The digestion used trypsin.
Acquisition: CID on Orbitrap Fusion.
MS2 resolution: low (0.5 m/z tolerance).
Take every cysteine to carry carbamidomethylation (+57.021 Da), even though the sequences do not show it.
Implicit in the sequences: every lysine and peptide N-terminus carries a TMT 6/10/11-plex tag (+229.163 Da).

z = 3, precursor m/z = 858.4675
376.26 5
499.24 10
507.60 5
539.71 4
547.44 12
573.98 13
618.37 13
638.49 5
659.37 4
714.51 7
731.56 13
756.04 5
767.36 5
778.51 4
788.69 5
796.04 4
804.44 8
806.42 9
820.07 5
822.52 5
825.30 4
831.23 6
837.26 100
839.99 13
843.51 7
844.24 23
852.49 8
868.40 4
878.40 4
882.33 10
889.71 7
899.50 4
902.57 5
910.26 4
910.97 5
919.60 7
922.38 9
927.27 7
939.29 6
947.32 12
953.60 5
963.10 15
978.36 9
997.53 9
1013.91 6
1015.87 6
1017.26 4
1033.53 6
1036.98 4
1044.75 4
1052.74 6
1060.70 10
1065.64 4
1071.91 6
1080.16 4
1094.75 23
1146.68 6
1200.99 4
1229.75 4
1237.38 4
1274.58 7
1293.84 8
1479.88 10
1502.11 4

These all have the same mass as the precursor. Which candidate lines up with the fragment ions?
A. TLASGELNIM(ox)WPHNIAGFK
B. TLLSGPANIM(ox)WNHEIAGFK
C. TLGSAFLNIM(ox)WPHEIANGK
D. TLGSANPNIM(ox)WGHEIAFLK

C = TLGSAFLNIM(ox)WPHEIANGK.

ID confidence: 0.99
Peak identities: 376.26 y1 | 499.24 y7++ | 547.44 y3 | 573.98 b9++ | 618.37 y4 | 659.37 b5 | 731.56 y5 | 806.42 b6 | 843.51 y6-NH3 | 919.60 b7 | 922.38 b14++ | 978.36 b15++ | 997.53 y7 | 1033.53 b8 | 1065.64 y17++ | 1094.75 y8 | 1146.68 b9 | 1293.84 b10 | 1479.88 b11